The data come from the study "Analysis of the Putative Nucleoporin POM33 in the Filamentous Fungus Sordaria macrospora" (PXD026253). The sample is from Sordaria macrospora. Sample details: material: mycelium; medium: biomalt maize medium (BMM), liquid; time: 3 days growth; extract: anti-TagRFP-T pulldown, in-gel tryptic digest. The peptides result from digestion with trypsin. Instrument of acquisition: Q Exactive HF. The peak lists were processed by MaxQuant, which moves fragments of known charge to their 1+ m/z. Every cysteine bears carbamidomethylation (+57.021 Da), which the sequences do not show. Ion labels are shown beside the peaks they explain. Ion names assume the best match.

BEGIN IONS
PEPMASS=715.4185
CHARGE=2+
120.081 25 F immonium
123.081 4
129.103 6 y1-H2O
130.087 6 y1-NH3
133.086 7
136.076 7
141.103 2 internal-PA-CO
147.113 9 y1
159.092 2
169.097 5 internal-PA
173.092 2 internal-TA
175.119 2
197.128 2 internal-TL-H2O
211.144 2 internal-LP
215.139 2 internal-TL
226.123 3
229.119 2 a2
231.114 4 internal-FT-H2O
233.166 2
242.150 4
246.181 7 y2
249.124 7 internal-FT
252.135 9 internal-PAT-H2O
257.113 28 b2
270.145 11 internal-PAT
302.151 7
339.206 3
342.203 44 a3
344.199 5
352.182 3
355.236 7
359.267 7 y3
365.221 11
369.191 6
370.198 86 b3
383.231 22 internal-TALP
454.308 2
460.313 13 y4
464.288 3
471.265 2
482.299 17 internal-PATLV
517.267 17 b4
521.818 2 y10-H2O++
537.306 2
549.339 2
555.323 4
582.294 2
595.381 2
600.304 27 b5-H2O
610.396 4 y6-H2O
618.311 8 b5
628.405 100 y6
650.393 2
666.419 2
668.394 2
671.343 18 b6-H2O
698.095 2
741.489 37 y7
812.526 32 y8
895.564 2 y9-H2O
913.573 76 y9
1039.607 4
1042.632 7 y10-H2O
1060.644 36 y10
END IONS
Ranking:
1. [Formyl]-LDLFTALPATLVK	0.90
Molecular formula: C68H112N14O19
Error: -0.3 ppm
Intensity explained: 87%
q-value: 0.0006
From protein: Signal recognition particle receptor subunit beta (SMACR_09603, A0A8S8ZKY3)
Protein positions: 259-271
Taxon: Sordaria macrospora
Order taken from the database: L1-D2, P8-A9